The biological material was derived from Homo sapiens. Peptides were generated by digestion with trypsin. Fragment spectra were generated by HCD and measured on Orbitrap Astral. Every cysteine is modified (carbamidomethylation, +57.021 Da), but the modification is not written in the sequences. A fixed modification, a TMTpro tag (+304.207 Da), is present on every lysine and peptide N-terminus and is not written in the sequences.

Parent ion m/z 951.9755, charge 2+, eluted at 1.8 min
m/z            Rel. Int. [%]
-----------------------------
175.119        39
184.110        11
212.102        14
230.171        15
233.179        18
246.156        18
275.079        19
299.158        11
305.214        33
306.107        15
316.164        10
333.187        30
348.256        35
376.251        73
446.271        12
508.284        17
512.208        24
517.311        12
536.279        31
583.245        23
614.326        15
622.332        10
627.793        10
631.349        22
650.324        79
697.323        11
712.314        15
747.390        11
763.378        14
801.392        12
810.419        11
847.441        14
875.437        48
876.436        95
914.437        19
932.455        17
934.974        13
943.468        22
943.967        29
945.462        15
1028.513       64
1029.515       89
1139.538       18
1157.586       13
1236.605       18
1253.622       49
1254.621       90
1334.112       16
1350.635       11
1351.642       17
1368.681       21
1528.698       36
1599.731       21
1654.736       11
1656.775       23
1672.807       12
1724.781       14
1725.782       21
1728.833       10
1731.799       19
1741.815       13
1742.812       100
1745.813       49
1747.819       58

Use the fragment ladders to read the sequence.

The precursor at m/z 951.9755, charge 2+, has a neutral mass of 1901.936 Da.

y ladder, starting at 19.018 for water plus a proton, read from the C-terminus:
y1 175.119: +156.101 = R
y2 246.156: +71.037 = A
y3 333.187: +87.031 = S
y4 446.271: +113.084 = L/I
y5 517.311: +71.040 = A
y6 631.349: +114.038 = N
y? 1028.513: +397.164 = residues not identified by this step
y? 1253.622: +225.109 = maybe P + Q; order not shown
Remaining mass between the last y ion and MH+: 649.32 = residues not identified by this step

For the b series, read from the N-terminus and start from a proton (1.007):
b1 376.251: +375.244 = A with the terminal +304.21
b2 536.279: +160.028 = C(+57.02)
b3 650.324: +114.045 = N
b5 875.437: +225.113 = maybe P + Q; order not shown
b? 1728.833: +853.396 = residues not identified by this step
From the final b ion to the full peptide (MH+, water subtracted): 156.10 = R

Reading, N- to C-terminus: ACN<225.113><397.164>NALSAR (unresolved stretches are given as masses). L stands for leucine or isoleucine, which have the same mass.

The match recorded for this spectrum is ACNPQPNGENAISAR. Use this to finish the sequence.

PQ weighs 225.111, for the gap of 225.113.
PNGE weighs 397.160, for the gap of 397.164.
Calculated mass 1901.934 Da; observed 1901.936 Da.

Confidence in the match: very strong, 99%
Interpreted peaks:
y1	175.119
y2	246.156
y3	333.187
y4	446.271
y5	517.311
y6	631.349
y10	1028.513
y12	1253.622
b1	376.251
b2	536.279
b3	650.324
b5	875.437
b14	1728.833
y3-NH3	316.164
y6-NH3	614.326
y9-NH3	914.437
y11-NH3	1139.538
y12-NH3	1236.605
y13-NH3	1350.635
a1	348.256
a2	508.284
a3	622.332
a5	847.441
precursor-NH3²⁺	943.468
int(PNGEN)	512.208
int(PNGENA)	583.245
cleaved tag	305.214
precursor-NH3²⁺ M+1	943.967
y13-NH3 M+1	1351.642